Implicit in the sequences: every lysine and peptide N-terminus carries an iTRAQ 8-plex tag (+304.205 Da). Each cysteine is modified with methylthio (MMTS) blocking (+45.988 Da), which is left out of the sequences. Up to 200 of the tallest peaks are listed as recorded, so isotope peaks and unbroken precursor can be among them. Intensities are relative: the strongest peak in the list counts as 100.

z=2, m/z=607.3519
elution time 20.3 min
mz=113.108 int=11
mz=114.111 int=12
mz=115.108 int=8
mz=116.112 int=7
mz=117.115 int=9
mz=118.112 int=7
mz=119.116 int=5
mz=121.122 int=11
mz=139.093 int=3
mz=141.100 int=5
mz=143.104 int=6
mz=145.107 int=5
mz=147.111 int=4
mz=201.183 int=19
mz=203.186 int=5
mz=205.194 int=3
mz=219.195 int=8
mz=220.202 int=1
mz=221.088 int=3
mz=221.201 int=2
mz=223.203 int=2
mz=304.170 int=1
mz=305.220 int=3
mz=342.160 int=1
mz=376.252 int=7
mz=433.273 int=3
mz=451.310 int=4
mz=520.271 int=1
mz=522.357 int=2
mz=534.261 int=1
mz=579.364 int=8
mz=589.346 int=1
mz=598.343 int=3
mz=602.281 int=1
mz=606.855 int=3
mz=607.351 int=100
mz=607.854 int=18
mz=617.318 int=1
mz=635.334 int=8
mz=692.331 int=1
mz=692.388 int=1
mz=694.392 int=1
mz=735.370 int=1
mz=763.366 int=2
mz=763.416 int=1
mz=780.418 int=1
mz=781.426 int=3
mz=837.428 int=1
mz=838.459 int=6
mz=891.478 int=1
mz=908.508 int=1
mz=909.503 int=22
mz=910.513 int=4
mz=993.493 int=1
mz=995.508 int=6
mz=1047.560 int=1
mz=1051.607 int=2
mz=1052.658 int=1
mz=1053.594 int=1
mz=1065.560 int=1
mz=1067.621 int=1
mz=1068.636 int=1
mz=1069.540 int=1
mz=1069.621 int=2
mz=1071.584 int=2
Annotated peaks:
113.11 → reporter ion
114.11 → reporter ion
115.11 → reporter ion
116.11 → reporter ion
117.12 → reporter ion
118.11 → reporter ion
119.12 → reporter ion
121.12 → reporter ion
376.25 → b1
433.27 → b2
451.31 → y1
522.36 → y2
598.34 → parent-H2O++
607.35 → parent++
607.85 → parent++ M+1
617.32 → b4-H2O
635.33 → b4
763.42 → y5-H2O
781.43 → y5
838.46 → y6
Rank 1: AGSDGAK
Confidence: high, 98%
Theoretical neutral mass: 1212.6924 Da
Precursor error: -2.6 ppm
Backbone bonds with an ion: 5 of 6
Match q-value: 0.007
Precursor neutral mass: 1212.689 Da

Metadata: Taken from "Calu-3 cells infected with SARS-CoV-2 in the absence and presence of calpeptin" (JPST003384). Taxon: Homo sapiens. The study examines how the proteome of the human lung adenocarcinoma cell line Calu-3 changes on SARS-CoV-2 infection. Infection was done with and without calpeptin, a cysteine protease inhibitor that acts on the viral protease Mpro and on host cathepsin L and calpain. Each sample was fractionated, apparently by cation exchange, and the fractions were analysed by LC-MS/MS. Cell lysate proteins digested and fractionated (apparently cation exchange, CEX fractions); 85 min LC gradient on a TripleTOF 5600. Conditions of this sample: strain: Calu-3; material: cells. Protease used: trypsin. Measured on TripleTOF 5600.